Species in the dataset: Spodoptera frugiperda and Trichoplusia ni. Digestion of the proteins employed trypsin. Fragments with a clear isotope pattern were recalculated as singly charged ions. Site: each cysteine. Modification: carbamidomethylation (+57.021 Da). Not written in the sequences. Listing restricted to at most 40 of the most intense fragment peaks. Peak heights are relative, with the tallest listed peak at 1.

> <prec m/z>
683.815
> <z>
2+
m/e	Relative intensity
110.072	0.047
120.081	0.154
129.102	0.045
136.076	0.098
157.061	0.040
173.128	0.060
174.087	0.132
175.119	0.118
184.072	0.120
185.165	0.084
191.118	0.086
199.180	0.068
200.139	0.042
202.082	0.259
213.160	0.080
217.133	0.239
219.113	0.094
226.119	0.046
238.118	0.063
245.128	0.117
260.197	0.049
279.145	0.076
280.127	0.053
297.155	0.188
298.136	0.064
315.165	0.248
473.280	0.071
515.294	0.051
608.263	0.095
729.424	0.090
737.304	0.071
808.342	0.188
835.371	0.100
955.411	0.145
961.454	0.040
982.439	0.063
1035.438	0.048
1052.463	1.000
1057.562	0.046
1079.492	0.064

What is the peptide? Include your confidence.
NSIPFAECLCR (prob. 99%)

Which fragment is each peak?
120.081	Imm-F
174.087	a2
175.119	y1
184.072	b2-H2O
191.118	internal FA-CO
202.082	b2
217.133	internal PF-CO
219.113	internal FA
245.128	internal PF
297.155	b3-H2O
298.136	b3-NH3
315.165	b3
608.263	y4
737.304	y5
808.342	y6
955.411	y7
1035.438	y8-NH3
1052.463	y8